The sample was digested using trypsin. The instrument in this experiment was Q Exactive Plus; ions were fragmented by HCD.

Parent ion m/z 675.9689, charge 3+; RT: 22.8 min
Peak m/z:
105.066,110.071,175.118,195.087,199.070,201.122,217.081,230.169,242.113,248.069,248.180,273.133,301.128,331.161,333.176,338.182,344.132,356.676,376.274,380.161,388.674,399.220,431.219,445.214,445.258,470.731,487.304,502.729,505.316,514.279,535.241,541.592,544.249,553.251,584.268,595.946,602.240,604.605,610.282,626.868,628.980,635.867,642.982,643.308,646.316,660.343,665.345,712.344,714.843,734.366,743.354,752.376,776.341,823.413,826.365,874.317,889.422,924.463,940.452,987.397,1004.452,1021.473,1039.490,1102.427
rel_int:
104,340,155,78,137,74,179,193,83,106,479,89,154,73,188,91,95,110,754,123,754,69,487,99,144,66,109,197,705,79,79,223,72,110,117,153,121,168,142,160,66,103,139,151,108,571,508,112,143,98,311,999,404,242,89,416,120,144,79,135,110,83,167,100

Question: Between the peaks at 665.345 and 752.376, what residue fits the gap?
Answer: The residue mass of serine (S) is 87.032, which matches the gap of 87.031.

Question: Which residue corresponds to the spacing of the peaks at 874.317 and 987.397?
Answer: Between the peaks lies a gap of 113.080, matching leucine or isoleucine (L/I), for which the residue mass is 113.084.

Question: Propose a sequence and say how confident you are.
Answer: [TMT6plex]-SQS[Phospho]M[Oxidation]DIDTASC[Carbamidomethyl]EK[TMT6plex]
Estimated confidence: 95%
Close rivals: [TMT6plex]-S[Phospho]QSM[Oxidation]DIDTASC[Carbamidomethyl]EK[TMT6plex] (5%)

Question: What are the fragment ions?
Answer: y1 (376.274), y2 (505.316), y3 (665.345), y3(2+) (333.176), y4 (752.376), y5 (823.413), y6 (924.463), y7 (1039.490), b2 (445.258), b5 (874.317), b6 (987.397), b7 (1102.427), y2-18 (487.304), y4-18 (734.366), y7-18 (1021.473), b3-98 (514.279), b5-98 (776.341), b6-98 (889.422), b7-98 (1004.452), p-98(3+) (643.308), int. DT-18 (199.070), int. DT (217.081), int. SC[Carbamidomethyl] (248.069), intact tag (230.169)

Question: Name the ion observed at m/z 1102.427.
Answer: That's b7 at m/z 1102.427, in other words the first 7 residues (SQSMDID), charge 1+.

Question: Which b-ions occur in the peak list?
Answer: b2, b5, b6 and b7.

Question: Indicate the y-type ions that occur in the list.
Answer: y1, y2, y3, y4, y5, y6 and y7.